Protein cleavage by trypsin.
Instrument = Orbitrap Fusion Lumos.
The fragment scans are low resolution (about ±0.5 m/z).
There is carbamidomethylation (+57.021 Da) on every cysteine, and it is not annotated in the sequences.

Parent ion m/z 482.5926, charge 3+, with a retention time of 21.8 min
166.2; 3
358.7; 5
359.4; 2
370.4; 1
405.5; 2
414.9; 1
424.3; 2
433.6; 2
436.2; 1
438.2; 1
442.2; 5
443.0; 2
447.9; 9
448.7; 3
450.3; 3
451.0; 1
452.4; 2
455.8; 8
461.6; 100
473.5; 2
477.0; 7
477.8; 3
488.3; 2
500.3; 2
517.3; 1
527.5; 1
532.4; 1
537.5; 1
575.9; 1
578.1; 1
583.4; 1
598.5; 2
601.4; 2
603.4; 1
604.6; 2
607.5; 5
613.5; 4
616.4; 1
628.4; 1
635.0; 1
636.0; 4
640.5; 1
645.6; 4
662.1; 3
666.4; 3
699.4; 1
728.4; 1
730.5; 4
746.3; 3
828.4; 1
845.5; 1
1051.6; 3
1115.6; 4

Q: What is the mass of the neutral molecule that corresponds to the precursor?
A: Mass (neutral) 1444.756 Da, computed as (m/z − 1.00728) × 3.

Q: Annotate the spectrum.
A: 166.2 (y2^2 +RR), 358.7 (y6^2), 730.5 (b6), 1115.6 (b10), 442.2 (y3-H2O)

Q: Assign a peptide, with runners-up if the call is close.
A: RAM[Oxidation]ILEAQGERR (99%)

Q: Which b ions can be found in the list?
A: b6 and b10.